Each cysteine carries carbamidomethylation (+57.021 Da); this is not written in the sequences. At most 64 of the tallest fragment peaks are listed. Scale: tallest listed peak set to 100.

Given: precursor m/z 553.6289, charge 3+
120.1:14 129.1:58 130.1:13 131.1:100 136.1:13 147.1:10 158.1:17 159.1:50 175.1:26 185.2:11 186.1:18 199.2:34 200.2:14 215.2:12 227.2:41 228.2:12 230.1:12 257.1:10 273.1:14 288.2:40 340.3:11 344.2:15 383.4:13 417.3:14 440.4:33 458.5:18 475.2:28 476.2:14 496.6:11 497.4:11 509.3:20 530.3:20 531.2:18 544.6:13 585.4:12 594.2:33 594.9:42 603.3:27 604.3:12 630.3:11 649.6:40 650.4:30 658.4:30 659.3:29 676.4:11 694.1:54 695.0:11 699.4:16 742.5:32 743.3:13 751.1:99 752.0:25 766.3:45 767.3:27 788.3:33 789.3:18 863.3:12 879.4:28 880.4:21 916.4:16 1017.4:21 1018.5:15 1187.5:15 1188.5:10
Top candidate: SANAQGLTKEEIELR
Reliability: firm
Modifications: none
Theoretical neutral mass: 1657.8635 Da
Share of listed intensity explained: 44%
Residues whose order the peaks leave open: S1-A2, G6-L7
Explained peaks:
175.1: y1 +R
288.2: y2 +L
417.3: y3 +E
530.3: y4 +I
659.3: y5 +E
788.3: y6 +E
916.4: y7 +K
1017.4: y8 +T
509.3: y8^2+
1187.5: y10 +GL
594.2: y10^2+
658.4: y11^2+ +Q
694.1: y12^2+ +A
751.1: y13^2+ +N
159.1: b2 +SA
273.1: b3 +N
344.2: b4 +A
585.4: y10-18^2+
131.1: a2
789.3: y6 13C
1018.5: y8 13C
1188.5: y10 13C

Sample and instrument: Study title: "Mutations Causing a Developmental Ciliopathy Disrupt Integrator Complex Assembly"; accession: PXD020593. Organisms in this study: Drosophila melanogaster and Homo sapiens. Sample conditions: strain: S2. Digest: trypsin. The instrument was Orbitrap Fusion. Expect fragment mass errors of up to 0.5 m/z.